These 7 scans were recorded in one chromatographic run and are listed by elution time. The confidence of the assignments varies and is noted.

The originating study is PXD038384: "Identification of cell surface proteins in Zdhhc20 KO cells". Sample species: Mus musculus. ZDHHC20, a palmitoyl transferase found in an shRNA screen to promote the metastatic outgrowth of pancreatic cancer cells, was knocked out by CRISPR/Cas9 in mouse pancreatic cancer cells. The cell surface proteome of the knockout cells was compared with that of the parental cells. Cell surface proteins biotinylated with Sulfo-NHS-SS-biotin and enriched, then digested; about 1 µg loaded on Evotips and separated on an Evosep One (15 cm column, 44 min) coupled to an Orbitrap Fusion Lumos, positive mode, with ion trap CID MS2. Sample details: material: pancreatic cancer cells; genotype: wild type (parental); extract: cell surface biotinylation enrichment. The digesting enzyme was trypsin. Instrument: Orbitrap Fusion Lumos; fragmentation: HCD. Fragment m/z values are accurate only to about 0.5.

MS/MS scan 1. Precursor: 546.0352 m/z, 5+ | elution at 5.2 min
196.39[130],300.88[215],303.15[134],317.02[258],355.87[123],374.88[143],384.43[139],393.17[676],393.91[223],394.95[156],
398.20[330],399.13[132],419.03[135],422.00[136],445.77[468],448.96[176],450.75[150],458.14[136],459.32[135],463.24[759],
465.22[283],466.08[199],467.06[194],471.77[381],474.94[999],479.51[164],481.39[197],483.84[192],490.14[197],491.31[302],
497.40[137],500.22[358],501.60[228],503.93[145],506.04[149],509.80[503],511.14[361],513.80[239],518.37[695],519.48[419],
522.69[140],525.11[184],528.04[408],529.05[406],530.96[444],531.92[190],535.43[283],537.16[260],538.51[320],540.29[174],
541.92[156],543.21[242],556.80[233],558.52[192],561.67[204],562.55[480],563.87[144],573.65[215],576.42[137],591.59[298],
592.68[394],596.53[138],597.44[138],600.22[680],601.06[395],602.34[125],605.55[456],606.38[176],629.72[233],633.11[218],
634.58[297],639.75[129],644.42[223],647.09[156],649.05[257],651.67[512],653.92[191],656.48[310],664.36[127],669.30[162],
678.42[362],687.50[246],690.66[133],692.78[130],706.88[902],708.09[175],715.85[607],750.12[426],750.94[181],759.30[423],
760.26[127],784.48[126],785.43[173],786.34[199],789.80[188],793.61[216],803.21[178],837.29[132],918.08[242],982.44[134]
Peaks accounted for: 463.24: y5 | 600.22: y6 +H | 785.43: y8 +GQ | 518.37: y10^2 +SY | 556.80: b11^2 | 687.50: b14^2 +SSS | 715.85: b15^2 +G | 759.30: b16^2 +S
Ranked matches:
- SGQSSRGEQ[+0.9840]HGSSSGSSSSYGQHGSGSR - 50%
- SGQ[+0.9840]SSRGEQHGSSSGSSSSYGQHGSGSR - 40%
The doubt is over which residue is modified.

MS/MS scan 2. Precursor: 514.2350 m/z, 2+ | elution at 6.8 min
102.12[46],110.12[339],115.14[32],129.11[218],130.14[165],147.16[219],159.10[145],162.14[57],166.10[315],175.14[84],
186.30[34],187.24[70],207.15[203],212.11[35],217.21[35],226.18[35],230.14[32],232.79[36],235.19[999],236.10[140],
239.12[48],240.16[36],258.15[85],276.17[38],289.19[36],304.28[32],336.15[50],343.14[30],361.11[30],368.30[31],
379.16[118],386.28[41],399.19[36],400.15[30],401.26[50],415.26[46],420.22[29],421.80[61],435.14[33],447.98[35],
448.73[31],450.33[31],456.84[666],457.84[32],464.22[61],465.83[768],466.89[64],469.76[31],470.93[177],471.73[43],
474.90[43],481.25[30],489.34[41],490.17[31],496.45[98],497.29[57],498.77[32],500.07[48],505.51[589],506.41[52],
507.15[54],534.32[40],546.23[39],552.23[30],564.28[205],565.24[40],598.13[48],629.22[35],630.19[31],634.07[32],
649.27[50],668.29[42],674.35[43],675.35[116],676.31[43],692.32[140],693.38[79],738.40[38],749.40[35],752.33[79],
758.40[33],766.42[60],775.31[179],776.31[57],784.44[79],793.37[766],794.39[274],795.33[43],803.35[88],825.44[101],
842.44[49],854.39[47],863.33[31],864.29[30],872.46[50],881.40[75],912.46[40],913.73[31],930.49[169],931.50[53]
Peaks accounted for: 147.16: y1 +K | 276.17: y2 +E | 379.16: y3 +C | 564.28: y5 +GQ | 692.32: y6 +Q | 793.37: y7 +T | 930.49: y8 +H | 465.83: y8^2 | 235.19: b2 +PH | 336.15: b3 +T | 464.22: b4 +Q | 649.27: b6 +GQ | 752.33: b7 +C | 881.40: b8 +E | 129.11: y1-H2O | 258.15: y2-H2O | 489.34: y4-H2O | 546.23: y5-H2O | 674.35: y6-H2O | 675.35: y6-NH3 | 775.31: y7-H2O | 912.46: y8-H2O | 456.84: y8-H2O^2 | 217.21: b2-H2O | 863.33: b8-H2O | 207.15: a2 | 505.51: p-H2O^2 | 110.12: imm. H | 565.24: y5+i | 676.31: y6-NH3+i | 693.38: y6+i | 794.39: y7+i | 931.50: y8+i
Ranked matches:
- PHTQGQCEK - 99%
Monoisotopic mass: 1026.4553 Da
Bonds covered: 7 of 8
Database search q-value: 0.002
Stretches of unproven order: G5-Q6

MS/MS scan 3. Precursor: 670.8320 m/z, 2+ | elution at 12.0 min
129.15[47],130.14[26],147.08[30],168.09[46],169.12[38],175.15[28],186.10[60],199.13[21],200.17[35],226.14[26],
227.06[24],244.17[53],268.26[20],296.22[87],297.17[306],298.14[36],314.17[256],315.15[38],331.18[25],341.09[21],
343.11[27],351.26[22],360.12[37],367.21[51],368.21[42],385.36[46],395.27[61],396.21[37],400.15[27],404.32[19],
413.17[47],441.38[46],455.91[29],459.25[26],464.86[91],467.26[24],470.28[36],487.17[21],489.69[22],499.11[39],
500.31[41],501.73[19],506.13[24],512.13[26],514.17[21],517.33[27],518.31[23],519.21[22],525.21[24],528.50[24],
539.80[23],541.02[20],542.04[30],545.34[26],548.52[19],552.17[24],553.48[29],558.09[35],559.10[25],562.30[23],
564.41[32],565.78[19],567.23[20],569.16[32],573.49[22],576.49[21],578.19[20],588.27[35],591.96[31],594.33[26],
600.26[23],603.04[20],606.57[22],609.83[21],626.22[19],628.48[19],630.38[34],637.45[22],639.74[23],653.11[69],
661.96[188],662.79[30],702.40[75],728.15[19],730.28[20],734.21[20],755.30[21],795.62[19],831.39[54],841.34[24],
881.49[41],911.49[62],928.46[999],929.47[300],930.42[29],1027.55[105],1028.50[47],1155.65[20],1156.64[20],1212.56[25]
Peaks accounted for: 175.15: y1 +R | 360.12: y3 +NA | 459.25: y4 +V | 588.27: y5 +E | 702.40: y6 +N | 831.39: y7 +E | 928.46: y8 +P | 464.86: y8^2 | 1027.55: y9 +V | 1212.56: y11 +GQ | 186.10: b2 +QG | 314.17: b3 +Q | 413.17: b4 +V | 168.09: b2-H2O | 296.22: b3-H2O | 297.17: b3-NH3 | 395.27: b4-H2O | 661.96: p-H2O^2 | 929.47: y8+i | 1028.50: y9+i
Ranked matches:
- QGQVPENEVNAR - 99%
Monoisotopic mass: 1339.6480 Da
Bonds covered: 10 of 11
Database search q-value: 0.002
Stretches of unproven order: N10-A11

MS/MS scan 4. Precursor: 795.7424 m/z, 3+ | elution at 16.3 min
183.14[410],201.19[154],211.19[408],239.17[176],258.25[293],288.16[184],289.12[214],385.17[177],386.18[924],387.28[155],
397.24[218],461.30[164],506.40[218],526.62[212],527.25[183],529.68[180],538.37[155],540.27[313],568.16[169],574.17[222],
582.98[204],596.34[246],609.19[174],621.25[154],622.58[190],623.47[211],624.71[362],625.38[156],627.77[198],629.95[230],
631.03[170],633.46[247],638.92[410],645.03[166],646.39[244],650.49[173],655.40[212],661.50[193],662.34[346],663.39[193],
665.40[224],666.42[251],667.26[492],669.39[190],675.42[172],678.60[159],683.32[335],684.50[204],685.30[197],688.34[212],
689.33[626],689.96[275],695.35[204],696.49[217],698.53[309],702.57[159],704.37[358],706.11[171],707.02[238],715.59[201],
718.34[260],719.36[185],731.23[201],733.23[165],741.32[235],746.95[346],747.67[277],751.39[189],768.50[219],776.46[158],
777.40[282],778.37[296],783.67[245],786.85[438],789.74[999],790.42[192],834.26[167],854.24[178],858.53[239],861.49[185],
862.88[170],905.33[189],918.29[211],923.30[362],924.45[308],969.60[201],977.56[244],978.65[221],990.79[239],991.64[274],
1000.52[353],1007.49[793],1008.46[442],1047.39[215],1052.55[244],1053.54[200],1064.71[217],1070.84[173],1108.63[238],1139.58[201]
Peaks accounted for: 540.27: y4 | 669.39: y5 +E | 1007.49: y8 +PLQ | 1108.63: y9 +T | 623.47: y10^2 +H | 1000.52: y17^2 | 386.18: b4 | 596.34: b6 +PL | 683.32: b7 +S | 1052.55: b10 +LQQ | 1139.58: b11 +S | 638.92: b12^2 +H | 689.33: b13^2 +T | 858.53: b16^2 +PLQ | 923.30: b17^2 +E | 704.37: b19^3 +HQ | 746.95: b20^3 +Q | 385.17: y3-H2O | 778.37: b8-H2O | 667.26: y11^2 or y17^3 | 789.74: p-H2O^3 | 387.28: b4+i | 1008.46: y8+i | 1053.54: b10+i
Ranked matches:
- GRGDPLSLQQSHTPLQEHQQK picked at isotope +1 - 99%
Monoisotopic mass: 2383.1993 Da
Bonds covered: 11 of 20
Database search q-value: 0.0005
Stretches of unproven order: G1-D4, P5-L6, L8-Q10, P14-Q16, H18-Q19

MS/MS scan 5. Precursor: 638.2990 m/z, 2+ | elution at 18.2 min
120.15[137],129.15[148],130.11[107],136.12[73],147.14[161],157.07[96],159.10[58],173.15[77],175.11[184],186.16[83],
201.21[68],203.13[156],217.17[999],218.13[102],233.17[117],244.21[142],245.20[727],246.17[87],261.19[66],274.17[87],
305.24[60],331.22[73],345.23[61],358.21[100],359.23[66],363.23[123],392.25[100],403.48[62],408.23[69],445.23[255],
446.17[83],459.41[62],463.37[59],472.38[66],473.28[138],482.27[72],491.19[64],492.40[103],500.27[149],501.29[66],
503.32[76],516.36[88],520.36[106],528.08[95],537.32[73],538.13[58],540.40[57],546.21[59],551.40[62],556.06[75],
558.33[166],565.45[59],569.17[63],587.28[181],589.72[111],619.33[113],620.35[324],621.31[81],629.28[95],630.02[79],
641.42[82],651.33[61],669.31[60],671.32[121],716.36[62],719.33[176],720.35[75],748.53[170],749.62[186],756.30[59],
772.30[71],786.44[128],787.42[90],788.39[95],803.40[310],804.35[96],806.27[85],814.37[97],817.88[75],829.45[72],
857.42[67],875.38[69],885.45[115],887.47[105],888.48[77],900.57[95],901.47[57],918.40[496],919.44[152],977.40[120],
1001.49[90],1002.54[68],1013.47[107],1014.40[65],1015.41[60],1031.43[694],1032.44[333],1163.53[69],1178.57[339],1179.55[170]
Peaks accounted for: 147.14: y1 +K | 363.23: y3 +SE | 500.27: y4 +H | 587.28: y5 +S | 716.36: y6 +E | 803.40: y7 +S | 918.40: y8 +D | 1031.43: y9 +L | 516.36: y9^2 | 1178.57: y10 +F | 245.20: b2 +PF | 358.21: b3 +L | 473.28: b4 +D | 129.15: y1-H2O | 345.23: y3-H2O | 482.27: y4-H2O | 1013.47: y9-H2O | 671.32: b6-H2O | 217.17: a2 | 445.23: a4 | 885.45: a8 | 629.28: p-H2O^2 | 120.15: imm. F | 501.29: y4+i | 804.35: y7+i | 919.44: y8+i | 1032.44: y9+i | 1179.55: y10+i
Ranked matches:
- PFLDSESHSEK - 99%
Monoisotopic mass: 1274.5779 Da
Bonds covered: 9 of 10
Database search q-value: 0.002
Stretches of unproven order: S9-E10

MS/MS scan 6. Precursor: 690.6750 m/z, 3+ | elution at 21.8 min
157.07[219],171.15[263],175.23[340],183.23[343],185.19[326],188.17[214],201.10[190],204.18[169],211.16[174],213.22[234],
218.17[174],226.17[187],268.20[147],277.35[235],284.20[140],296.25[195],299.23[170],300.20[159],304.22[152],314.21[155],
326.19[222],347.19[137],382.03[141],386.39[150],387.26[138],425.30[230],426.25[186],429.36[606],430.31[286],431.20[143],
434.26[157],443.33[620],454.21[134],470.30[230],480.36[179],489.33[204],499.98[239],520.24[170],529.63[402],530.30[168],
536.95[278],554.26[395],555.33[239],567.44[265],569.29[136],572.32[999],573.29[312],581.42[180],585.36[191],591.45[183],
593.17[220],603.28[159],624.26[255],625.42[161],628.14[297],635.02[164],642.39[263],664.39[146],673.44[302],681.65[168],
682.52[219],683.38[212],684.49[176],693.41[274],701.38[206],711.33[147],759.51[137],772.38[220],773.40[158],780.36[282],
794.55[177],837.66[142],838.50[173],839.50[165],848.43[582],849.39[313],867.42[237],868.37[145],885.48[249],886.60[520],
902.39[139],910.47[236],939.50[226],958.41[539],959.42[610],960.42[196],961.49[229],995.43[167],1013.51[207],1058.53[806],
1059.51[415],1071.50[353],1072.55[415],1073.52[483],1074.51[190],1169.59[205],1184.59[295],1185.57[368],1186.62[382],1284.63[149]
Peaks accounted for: none made
Ranked matches: unknown

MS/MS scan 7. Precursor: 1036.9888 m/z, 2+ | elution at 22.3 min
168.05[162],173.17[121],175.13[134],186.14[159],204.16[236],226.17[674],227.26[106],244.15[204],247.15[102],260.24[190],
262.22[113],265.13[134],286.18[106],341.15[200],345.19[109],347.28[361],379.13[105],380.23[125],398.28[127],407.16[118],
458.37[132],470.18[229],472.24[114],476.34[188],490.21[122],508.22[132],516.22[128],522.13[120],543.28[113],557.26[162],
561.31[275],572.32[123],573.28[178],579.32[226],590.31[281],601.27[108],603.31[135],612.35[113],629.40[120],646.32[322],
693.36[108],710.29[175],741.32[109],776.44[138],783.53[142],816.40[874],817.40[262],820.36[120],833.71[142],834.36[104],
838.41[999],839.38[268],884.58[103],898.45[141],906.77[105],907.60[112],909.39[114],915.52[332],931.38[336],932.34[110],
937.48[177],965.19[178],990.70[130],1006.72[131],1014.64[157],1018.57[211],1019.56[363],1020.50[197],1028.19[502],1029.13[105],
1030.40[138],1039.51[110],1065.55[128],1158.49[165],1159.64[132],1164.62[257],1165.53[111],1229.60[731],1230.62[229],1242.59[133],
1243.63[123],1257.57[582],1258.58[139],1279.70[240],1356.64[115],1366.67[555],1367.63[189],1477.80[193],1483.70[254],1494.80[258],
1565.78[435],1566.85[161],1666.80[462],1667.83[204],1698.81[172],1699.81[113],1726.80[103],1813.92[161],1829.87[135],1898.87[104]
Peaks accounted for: 260.24: y2 +IK | 347.28: y3 +S | 476.34: y4 +E | 590.31: y5 +N | 816.40: y7 +PE | 915.52: y8 +V | 1279.70: y11 +D[+21.9819]VQ | 1366.67: y12 +S | 1494.80: y13 +Q | 1565.78: y14 +A | 783.53: y14^2 | 1666.80: y15 +T | 1829.87: y16 +Y | 965.19: y17^2 +V | 244.15: b3 +GSV | 407.16: b4 +Y | 508.22: b5 +T | 579.32: b6 +A | 931.38: b9 +QSD[+21.9819] | 1030.40: b10 +V | 1158.49: b11 +Q | 1257.57: b12 +V | 1483.70: b14 +PE | 1726.80: b16 +NE | 1813.92: b17 +S | 573.28: y5-NH3 | 898.45: y8-NH3 | 226.17: b3-H2O | 490.21: b5-H2O | 561.31: b6-H2O | 776.44: b8-H2O | 379.13: a4 | 1229.60: a12 | 1698.81: a16 | 1898.87: a18 | 1028.19: p-H2O^2 | 817.40: y7+i | 932.34: b9+i | 1159.64: b11+i | 1258.58: b12+i | 1367.63: y12+i | 1566.85: y14+i | 1667.83: y15+i
Ranked matches:
- GSVYTAQSDVQVPENESIK, carrying a sodium ion in place of a proton (+21.982 Da) at an undetermined site - 90%